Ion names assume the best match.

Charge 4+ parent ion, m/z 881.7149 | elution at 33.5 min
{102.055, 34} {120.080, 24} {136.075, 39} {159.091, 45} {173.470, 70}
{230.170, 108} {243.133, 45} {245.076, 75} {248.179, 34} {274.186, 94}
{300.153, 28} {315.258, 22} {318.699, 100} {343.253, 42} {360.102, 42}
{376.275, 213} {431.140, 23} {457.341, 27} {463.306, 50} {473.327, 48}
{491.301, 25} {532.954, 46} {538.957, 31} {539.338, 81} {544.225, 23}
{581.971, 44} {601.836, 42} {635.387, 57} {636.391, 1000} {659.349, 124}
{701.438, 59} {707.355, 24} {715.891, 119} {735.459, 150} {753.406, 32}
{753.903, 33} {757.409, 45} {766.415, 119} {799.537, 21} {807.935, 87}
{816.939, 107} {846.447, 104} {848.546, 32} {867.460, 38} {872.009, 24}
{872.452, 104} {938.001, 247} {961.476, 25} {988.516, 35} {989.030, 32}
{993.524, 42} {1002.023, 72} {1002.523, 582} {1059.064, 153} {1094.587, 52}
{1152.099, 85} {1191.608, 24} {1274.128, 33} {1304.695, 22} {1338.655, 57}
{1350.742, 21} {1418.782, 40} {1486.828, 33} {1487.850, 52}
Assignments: 376.275: y1 +K[TMT6plex], 539.338: y2 +Y, 636.391: y3 +P, 318.699: y3++, 735.459: y4 +V, 848.546: y5 +L, 601.836: b6++, 659.349: b7++ +D, 715.891: b8++ +I, 766.415: b9++ +T, 816.939: b10++ +T, 938.001: b12++ +EL, 1002.523: b13++ +E, 1059.064: b14++ +L, 1094.587: b15++ +A, 1152.099: b16++ +D, 1274.128: b18++ +ED, 1338.655: b19++ +E, 757.409: b9-H2O++, 807.935: b10-H2O++, 872.452: b11-H2O++, 993.524: b13-H2O++, 243.133: int(EL), 245.076: int(DE), 300.153: int(LAD), 360.102: int(DED), 431.140: int(ADED), 102.055: imm(E), 136.075: imm(Y), 230.170: whole tag
Sequence: [TMT6plex]-EK[TMT6plex]EELDDITTELELADEDELVPYK[TMT6plex] (confident)
Mods: a TMT 6/10/11-plex tag on the N-terminus, a TMT 6/10/11-plex tag on K2 and a TMT 6/10/11-plex tag on K24; Chemical formula: C147[13C]12H254N29[15N]3O56; Calculated mass: 3522.8325 Da; Explained intensity: 74%; Bond coverage: 16 of 23; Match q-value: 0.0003; Source protein: Prefoldin subunit 4 (CTHT_0006460, G0RYF0); Location: 51-74; Observed mass: 3522.830 Da

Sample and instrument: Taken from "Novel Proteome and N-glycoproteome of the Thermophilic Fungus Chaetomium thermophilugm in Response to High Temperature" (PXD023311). The sample was taken from Thermochaetoides thermophila. Experimental condition: strain: CGMCC 3.17990; material: mycelium; medium: CCM medium; time: 3 days growth; temperature: 30, 50 and 55 °C mixed in one TMT set; fraction: 1. The sample was digested using trypsin. The mass spectrometer used was Q Exactive Plus, with HCD as the fragmentation method.